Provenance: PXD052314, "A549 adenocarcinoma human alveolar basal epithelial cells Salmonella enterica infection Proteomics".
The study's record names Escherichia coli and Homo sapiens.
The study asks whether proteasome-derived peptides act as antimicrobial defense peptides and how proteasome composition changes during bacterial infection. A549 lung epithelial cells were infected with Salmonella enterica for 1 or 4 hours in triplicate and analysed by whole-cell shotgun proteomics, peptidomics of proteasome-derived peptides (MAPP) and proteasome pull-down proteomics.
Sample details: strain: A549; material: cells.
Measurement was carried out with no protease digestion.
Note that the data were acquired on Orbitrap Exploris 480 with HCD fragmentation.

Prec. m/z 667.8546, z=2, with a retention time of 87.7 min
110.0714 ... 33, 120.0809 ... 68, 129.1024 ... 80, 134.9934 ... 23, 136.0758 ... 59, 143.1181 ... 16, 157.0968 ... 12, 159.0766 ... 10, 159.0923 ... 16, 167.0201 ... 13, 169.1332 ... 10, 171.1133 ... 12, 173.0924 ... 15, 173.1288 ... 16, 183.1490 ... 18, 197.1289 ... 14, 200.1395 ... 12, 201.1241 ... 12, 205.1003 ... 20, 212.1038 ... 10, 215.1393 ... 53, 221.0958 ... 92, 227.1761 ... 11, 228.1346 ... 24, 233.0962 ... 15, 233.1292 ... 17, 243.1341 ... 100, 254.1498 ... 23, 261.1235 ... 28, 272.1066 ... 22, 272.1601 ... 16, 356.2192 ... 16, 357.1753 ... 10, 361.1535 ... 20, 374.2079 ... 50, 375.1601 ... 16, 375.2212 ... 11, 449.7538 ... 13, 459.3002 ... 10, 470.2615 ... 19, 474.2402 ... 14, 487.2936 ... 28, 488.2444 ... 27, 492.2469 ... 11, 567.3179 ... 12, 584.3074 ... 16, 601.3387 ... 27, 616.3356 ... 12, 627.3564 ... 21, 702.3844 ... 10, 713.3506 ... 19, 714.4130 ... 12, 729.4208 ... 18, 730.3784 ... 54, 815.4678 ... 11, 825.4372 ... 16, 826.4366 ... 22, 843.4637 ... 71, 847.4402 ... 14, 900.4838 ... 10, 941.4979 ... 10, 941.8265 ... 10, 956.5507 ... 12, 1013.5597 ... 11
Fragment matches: 221.0958: y2 +MA | 492.2469: y5 +LGT | 243.1341: b2 +IE | 356.2192: b3 +I | 470.2615: b4 +N | 567.3179: b5 +P | 730.3784: b6 +Y | 843.4637: b7 +L | 956.5507: b8 +L | 1013.5597: b9 +G | 361.1535: y4-H2O | 474.2402: y5-H2O | 847.4402: y8-H2O | 713.3506: b6-NH3 | 826.4366: b7-NH3 | 215.1393: a2 | 702.3844: a6 | 815.4678: a7 | 143.1181: int(LG-CO) | 159.0766: int(GT) | 171.1133: int(LG) | 200.1395: int(IN-CO) | 205.1003: int(TM-CO) | 212.1038: int(NP) | 227.1761: int(LL) | 228.1346: int(IN) | 233.0962: int(TM) | 233.1292: int(PY-CO) | 254.1498: int(LGT-H2O) | 261.1235: int(PY) | 272.1601: int(LGT) | 357.1753: int(EIN) | 374.2079: int(PYL) | 487.2936: int(PYLL) | 136.0758: immonium Y
Peptide call: IEINPYLLGTMA (99%)
Mods: none | Chemical formula: C61H99N13O18S | Precursor error: -0.4 ppm | Explained intensity: 61% | Protein: Proteasome subunit beta type-5 (PSMB5, P28074) | Protein positions: 94-105 | Species: Homo sapiens | Precursor neutral mass: 1333.695 Da | Residues whose order the peaks leave open: I1-E2, M11-A12